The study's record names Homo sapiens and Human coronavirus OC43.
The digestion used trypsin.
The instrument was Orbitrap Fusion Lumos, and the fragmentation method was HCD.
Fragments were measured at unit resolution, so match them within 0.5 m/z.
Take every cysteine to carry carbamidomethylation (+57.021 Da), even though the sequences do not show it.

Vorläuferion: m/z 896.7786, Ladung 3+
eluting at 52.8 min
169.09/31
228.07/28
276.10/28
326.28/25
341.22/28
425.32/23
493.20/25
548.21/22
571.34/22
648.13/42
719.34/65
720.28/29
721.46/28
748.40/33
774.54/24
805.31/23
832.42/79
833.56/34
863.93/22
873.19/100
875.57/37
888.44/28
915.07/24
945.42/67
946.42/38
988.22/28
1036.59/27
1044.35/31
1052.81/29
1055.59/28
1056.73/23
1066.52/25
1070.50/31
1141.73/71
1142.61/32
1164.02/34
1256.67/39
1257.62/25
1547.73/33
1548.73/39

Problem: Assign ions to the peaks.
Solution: 276.10 = y2 | 648.13 = y6 | 719.34 = y7 | 832.42 = y8 | 945.42 = y9 | 1141.73 = y11 | 571.34 = y11²⁺ | 1256.67 = y12 | 1052.81 = y19²⁺ | 873.19 = y23³⁺ | 228.07 = b2 | 341.22 = b3 | 748.40 = b6 | 805.31 = b7 | 1547.73 = b13 | 774.54 = b13²⁺ | 1055.59 = b9 or b19-H2O²⁺ | 720.28 = y7 isotope | 833.56 = y8 isotope | 946.42 = y9 isotope | 1142.61 = y11 isotope | 1548.73 = b13 isotope

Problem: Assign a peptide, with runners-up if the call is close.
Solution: ARIPFYGSYTEM(+15.99)DPVIIASEGVEK
Estimated probability: 99%

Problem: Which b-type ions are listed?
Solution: b2, b3, b6, b7 and b13.